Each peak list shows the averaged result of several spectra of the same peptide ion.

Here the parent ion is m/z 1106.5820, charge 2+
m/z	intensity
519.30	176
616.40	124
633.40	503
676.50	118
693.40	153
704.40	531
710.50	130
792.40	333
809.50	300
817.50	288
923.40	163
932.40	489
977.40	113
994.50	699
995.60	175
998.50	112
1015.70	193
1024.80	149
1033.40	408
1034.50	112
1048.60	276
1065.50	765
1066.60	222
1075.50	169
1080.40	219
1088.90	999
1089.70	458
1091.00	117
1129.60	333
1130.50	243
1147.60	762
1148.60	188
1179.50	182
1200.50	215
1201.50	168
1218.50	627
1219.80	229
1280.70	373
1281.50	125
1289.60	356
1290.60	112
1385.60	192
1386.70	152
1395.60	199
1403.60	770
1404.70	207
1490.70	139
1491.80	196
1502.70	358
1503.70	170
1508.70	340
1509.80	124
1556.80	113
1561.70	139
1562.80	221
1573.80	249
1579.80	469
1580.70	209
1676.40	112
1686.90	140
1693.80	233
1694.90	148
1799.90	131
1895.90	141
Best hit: NNAIILAVNAANTDLANSDGLK (near certain)
Modified residues: none
Monoisotopic mass: 2211.1495 Da
Taxon: Schizosaccharomyces pombe
Fragment annotation: [(1403.60, "y14"), (1065.50, "b11"), (1147.60, "y11"), (994.50, "b10"), (1218.50, "y12"), (704.40, "y7"), (633.40, "y6"), (932.40, "y9"), (1579.80, "b16"), (1033.40, "y10"), (1280.70, "b13"), (1502.70, "y15"), (1289.60, "y13"), (1508.70, "b15"), (792.40, "b8-NH3"), (809.50, "b8"), (817.50, "y8"), (1048.60, "b11-NH3"), (1573.80, "y16"), (1693.80, "b17"), (1066.60, "b11 M+1"), (1562.80, "b16-NH3"), (1200.50, "y12-H2O"), (1580.70, "b16 M+1"), (1404.70, "y14 M+1"), (1395.60, "b14"), (1491.80, "b15-NH3"), (1385.60, "y14-H2O"), (1148.60, "y11 M+1"), (1179.50, "b12"), (519.30, "y5"), (995.60, "b10 M+1"), (1503.70, "y15 M+1"), (1201.50, "y12-H2O M+1"), (923.40, "b9"), (693.40, "b7-NH3"), (1386.70, "y14-H2O M+1"), (1694.90, "b17 M+1"), (1895.90, "b19"), (1686.90, "y17"), (1490.70, "b15-H2O"), (1561.70, "b16-H2O"), (1799.90, "y18"), (710.50, "b7"), (1281.50, "b13 M+1"), (1509.80, "b15 M+1"), (1556.80, "y16-NH3"), (977.40, "b10-NH3"), (1034.50, "y10 M+1"), (1290.60, "y13 M+1")]

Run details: The biological material was derived from Schizosaccharomyces pombe. Fragmentation: CID. Fragments were measured at unit resolution, so match them within 0.5 m/z.